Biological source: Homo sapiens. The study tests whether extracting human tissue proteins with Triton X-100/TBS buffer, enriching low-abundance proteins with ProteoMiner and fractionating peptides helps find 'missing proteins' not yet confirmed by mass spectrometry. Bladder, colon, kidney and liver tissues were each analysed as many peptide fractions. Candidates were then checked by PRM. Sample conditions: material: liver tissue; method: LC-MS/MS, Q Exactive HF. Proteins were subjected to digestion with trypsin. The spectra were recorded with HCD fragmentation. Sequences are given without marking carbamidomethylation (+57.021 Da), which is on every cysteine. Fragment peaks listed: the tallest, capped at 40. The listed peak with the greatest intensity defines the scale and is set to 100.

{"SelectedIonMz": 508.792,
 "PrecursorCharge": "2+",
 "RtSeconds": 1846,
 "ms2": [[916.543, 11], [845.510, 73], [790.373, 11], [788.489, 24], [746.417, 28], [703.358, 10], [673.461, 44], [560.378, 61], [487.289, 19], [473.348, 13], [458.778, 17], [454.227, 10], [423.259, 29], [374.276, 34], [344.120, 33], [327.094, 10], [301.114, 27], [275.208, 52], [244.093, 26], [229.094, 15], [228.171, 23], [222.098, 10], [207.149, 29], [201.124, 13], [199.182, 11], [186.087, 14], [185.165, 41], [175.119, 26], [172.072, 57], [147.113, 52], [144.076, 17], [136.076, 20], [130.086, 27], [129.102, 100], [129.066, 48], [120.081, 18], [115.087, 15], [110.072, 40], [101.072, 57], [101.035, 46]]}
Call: (+43.01)-GAGDLSVVKK
Confidence in the match: 0.99
Modifications: carbamylation on the N-terminus; Elemental formula: C43H77N13O15; Backbone bonds with an ion: 9 of 9; From protein: Peroxisomal trans-2-enoyl-CoA reductase (PECR, Q9BY49); Position in protein: 283-292; Stretches of unproven order: none
Annotated peaks:
ion	m/z
b_1+	101.035
internal AG-CO	101.072
internal AG	129.066
y_1-H2O+	129.102
y_1-NH3+	130.086
a_2+	144.076
y_1+	147.113
b_2+	172.072
internal LS	201.124
internal VK	228.171
b_3+	229.094
internal AGD	244.093
y_2+	275.208
b_4+	344.120
y_3+	374.276
y_8++	423.259
y_9++	458.778
y_4+	473.348
y_5+	560.378
y_6+	673.461
y_7+	788.489
y_8+	845.510
y_9+	916.543